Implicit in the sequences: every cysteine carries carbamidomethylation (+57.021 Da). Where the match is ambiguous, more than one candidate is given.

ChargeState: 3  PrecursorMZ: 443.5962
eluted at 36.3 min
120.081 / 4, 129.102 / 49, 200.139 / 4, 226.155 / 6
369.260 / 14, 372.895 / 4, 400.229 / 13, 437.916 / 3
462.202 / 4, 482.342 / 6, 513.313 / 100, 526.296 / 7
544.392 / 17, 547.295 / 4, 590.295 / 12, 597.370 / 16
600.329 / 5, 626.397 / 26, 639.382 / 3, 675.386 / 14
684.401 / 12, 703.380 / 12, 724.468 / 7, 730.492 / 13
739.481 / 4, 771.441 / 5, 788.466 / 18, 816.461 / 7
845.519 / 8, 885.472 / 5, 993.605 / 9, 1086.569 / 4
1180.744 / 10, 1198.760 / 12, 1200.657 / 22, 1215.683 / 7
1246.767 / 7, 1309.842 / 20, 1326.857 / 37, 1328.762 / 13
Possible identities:
* KM(+15.99)ADKILPQRI 0.98
Modifications: oxidation on M2 | Formula: C58H105N17O16S | Mass error: +1.6 ppm | Measured neutral mass: 1327.767 Da
Fragment ions: y4 at 513.313, y5 at 626.397, a7 at 788.466, a6 at 675.386, prec at 1328.762, b6 at 703.380, b5 at 590.295, b5-CH4SO at 526.296, b7 at 816.461, b4 at 462.202, y6 at 739.481, b6-CH4SO at 639.382, prec-NH3 3+ at 437.916
Likely also present: RVLIDSVLRKK, 3+, precursor 442.96. Ions: b3 at 369.260, b4 at 482.342, y4 at 544.392, b5 at 597.370, b6 at 684.401, y6 at 730.492, y7 at 845.519, b10 at 1180.744

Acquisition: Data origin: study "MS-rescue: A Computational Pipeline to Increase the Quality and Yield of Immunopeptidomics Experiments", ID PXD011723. Taxon: Homo sapiens. Sample conditions: strain: Jurkat; material: cells; health: T-cell acute lymphoblastic leukemia; treatment: lysis with Triton X-100; dose: 0.113% (w/v); detergent concentration: high relative to critical micelle concentration; extract: HLA class I immunoprecipitation (W6/32); fraction: pooled even fractions. Proteolytic digestion was not part of the sample preparation. These spectra were measured on Orbitrap Fusion Lumos.